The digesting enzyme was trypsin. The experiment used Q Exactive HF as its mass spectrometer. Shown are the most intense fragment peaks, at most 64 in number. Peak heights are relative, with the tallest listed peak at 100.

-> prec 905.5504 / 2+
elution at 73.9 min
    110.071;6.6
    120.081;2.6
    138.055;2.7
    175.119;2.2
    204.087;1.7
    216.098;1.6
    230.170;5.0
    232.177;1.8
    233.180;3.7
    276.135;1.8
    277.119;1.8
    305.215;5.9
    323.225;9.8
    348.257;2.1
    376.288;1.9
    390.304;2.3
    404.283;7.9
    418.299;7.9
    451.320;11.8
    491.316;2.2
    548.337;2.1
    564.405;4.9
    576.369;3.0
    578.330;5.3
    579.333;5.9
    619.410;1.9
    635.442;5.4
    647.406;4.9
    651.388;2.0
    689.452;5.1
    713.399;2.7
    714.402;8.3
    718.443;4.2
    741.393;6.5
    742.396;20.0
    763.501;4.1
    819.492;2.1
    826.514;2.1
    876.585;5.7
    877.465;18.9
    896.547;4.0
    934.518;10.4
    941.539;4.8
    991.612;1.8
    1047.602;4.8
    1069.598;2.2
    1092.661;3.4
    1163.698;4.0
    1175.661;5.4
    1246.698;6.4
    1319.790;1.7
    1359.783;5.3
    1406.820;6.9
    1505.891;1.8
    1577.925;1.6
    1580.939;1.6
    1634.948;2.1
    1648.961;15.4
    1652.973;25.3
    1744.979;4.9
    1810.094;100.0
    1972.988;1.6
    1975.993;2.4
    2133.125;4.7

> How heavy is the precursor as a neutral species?
1809.086 Da = 2 × (m/z − 1.00728).

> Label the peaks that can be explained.
305.215 tag ion; 376.288 a1+; 404.283 b1+; 451.320 y1+; 491.316 b2+; 548.337 b3+; 564.405 y2+; 619.410 a4+; 635.442 y3+; 647.406 b4+; 651.388 y10-H2O++; 718.443 b5+; 763.501 y4+; 819.492 b6+; 876.585 y5+; 896.547 prec-H2O++; 934.518 b7+; 991.612 y6+; 1047.602 b8+; 1092.661 y7+; 1163.698 y8+; 1175.661 b9+; 1246.698 b10+; 1319.790 y10+; 1359.783 b11+; 1406.820 y11+; 1810.094 prec+

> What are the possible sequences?
[TMTpro]-VSGVATDIQALK[TMTpro]
Match confidence: 0.99